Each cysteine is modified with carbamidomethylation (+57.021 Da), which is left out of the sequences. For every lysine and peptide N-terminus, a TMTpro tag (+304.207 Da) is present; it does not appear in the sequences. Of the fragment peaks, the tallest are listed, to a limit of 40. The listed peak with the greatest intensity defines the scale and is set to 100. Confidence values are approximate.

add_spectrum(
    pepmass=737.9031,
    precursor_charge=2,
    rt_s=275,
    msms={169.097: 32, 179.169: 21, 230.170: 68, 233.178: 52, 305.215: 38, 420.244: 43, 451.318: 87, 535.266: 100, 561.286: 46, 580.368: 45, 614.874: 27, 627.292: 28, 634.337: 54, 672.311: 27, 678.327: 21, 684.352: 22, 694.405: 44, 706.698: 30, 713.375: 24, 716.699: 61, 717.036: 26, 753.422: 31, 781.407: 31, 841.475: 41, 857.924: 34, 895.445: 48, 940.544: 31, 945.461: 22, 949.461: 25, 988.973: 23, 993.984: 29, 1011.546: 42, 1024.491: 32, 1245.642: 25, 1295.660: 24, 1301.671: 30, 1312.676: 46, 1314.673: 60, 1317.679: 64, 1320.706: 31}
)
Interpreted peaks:
451.318 y1
580.368 y2
694.405 y3
841.475 y4
940.544 y5
420.244 b1
535.266 b2
634.337 b3
781.407 b4
895.445 b5
1024.491 b6
305.215 tag ion
Rank 1: DDVFNEK
Conf.: near certain
Mods: only the fixed ones | Calculated monoisotopic mass: 1473.7961 Da | Error: -3.0 ppm | Bond coverage: 6 of 6 | Species: Homo sapiens | Peptide ends: one end was not made by the enzyme | Residues whose order the peaks leave open: none

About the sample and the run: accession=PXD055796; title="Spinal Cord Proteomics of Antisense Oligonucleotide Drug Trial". The sample originates from Homo sapiens. Post-mortem spinal cord tissue from C9orf72 ALS patients treated with the antisense oligonucleotide BIIB078, untreated C9orf72 ALS cases and controls was profiled by global proteomics to assess target engagement and proteome changes. Samples were TMT-multiplexed in two batches, each fractionated offline by high-pH reversed-phase chromatography. Conditions of this sample: run type: fraction series; material: spinal cord tissue; extract: high-pH reversed-phase peptide fraction; fraction: 54. Proteins were digested with trypsin. Acquisition details: instrument Orbitrap Astral, fragmentation HCD.